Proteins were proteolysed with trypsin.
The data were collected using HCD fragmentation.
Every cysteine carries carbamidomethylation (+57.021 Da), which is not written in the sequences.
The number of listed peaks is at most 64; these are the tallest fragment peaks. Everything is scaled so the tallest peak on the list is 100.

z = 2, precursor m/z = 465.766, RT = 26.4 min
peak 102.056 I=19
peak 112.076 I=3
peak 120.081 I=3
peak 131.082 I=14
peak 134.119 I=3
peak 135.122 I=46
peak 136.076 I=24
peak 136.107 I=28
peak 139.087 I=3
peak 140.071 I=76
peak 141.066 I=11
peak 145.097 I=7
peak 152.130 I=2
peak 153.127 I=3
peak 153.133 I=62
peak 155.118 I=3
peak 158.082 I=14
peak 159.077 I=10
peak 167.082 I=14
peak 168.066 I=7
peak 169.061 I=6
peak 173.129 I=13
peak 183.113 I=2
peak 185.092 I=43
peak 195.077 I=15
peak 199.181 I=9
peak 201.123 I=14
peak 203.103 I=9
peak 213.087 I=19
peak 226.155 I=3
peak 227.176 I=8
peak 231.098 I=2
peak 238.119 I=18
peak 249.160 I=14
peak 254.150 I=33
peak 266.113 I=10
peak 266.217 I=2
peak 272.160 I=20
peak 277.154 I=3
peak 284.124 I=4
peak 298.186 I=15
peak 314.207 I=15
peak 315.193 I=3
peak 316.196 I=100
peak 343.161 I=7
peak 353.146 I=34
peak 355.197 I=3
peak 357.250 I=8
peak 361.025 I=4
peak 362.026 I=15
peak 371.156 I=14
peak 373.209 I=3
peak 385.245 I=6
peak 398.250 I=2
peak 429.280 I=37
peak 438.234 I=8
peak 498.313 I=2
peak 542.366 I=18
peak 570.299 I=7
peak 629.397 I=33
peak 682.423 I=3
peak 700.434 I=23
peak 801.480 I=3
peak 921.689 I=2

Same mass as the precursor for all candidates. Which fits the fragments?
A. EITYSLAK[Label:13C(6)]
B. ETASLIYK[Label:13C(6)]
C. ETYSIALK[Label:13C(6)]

The answer is ETASLIYK[Label:13C(6)], option B. The counts of b and y ions that match are 2 for A, 8 for B and 5 for C.

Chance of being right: 99%
Peak annotations: 102.06: a1 | 131.08: int(AS-CO) | 135.12: y1-H2O | 136.08: Imm-Y | 136.11: y1-NH3 | 141.07: int(AS-H2O) | 153.13: y1 | 159.08: int(AS) | 173.13: int(SL-CO) | 183.11: int(SL-H2O) | 199.18: int(LI-CO) | 201.12: int(SL) | 203.10: a2 | 213.09: b2-H2O | 227.18: int(LI) | 231.10: b2 | 249.16: int(IY-CO) | 254.15: int(ASL-H2O) | 272.16: int(ASL) | 277.15: int(IY) | 284.12: b3-H2O | 298.19: y2-H2O | 314.21: int(SLI) | 316.20: y2 | 371.16: b4-H2O | 373.21: int(TASL) | 385.25: int(ASLI) | 429.28: y3 | 542.37: y4 | 629.40: y5 | 682.42: y6-H2O | 700.43: y6 | 801.48: y7